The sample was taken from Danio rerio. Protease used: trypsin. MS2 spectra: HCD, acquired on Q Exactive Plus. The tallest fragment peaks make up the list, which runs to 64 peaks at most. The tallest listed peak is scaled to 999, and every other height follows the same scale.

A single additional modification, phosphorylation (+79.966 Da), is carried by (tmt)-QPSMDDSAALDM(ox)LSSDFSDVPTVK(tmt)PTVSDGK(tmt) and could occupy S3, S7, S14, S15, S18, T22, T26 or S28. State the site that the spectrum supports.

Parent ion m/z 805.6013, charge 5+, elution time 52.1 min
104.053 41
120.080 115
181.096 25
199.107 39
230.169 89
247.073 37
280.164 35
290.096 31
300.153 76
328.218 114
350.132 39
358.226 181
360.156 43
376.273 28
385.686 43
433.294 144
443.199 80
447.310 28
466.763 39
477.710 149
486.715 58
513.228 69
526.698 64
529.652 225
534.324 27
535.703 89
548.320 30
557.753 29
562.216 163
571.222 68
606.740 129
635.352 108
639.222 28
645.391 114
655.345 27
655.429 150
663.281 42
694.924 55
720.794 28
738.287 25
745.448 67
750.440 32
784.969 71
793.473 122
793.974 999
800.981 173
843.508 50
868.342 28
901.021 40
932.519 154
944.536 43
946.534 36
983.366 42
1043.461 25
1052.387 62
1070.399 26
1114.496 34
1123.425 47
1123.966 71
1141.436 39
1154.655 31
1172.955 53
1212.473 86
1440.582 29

site: S3 | peptide: (tmt)-QPS(ph)MDDSAALDM(ox)LSSDFSDVPTVK(tmt)PTVSDGK(tmt). The assignment to S3 agrees with b5 at 868.342 and b6 at 983.366, while the assignment to S7 does not. The fragment evidence, b6 at 983.366, b8 at 1141.436 and b9 at 1212.473, agrees with S3 but not with S14. On the basis of b6 at 983.366, b8 at 1141.436 and b9 at 1212.473, the site that fits is S3, not S15.

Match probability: 99%
Annotated peaks:
376.273 y1
433.294 y2
548.320 y3
635.352 y4
932.519 y7
466.763 y7^2
645.391 y8^2
694.924 y9^2
745.448 y10^2
793.974 y11^2
529.652 y11^3
843.508 y12^2
901.021 y13^2
944.536 y14^2
358.226 b1
868.342 b5
983.366 b6
1070.399 b7
1141.436 b8
1212.473 b9
1440.582 b11
784.969 y11-H2O^2
655.345 b4-H3PO4
1052.387 b7-H2O
1043.461 b8-H3PO4
1123.425 b8-H2O
1114.496 b9-H3PO4
181.096 internal PT-H2O
199.107 internal PT
247.073 internal MD
290.096 internal SSD
300.153 internal ALD
350.132 internal SDF
655.429 internal PTVK(tmt)
104.053 Imm-M
120.080 Imm-F
230.169 whole tag